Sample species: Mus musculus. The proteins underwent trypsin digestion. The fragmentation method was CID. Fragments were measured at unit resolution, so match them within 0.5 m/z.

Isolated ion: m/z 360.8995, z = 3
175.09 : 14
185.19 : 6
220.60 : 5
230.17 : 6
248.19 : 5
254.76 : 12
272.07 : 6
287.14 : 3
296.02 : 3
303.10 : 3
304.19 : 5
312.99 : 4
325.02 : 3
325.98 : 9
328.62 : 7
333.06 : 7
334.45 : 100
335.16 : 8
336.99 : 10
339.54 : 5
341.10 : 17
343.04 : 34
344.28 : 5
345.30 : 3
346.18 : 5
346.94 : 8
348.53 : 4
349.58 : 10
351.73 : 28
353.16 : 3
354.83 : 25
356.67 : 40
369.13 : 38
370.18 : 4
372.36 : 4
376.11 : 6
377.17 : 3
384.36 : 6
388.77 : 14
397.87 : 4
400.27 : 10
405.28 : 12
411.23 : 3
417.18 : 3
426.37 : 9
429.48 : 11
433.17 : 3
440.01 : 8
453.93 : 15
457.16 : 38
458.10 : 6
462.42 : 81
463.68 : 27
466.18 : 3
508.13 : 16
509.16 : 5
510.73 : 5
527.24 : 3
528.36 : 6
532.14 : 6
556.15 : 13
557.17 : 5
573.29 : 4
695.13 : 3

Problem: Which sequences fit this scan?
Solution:
1) [TMT6plex]-GLGVRPPR - 99%

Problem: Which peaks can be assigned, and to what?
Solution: {"175.09": "y1", "272.07": "y2", "287.14": "b1", "341.10": "y6++", "354.83": "parent-H2O+++", "356.67": "b5++", "369.13": "y3", "370.18": "y3 13C", "400.27": "b2", "405.28": "b6++", "453.93": "b7++", "457.16": "b3", "458.10": "b3 13C", "556.15": "b4", "557.17": "b4 13C"}

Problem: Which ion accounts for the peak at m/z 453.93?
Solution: The peak at m/z 453.93 belongs to b7++, i.e. the first 7 residues (GLGVRPP), charge 2+.

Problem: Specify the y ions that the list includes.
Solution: y1, y2, y3 and y6.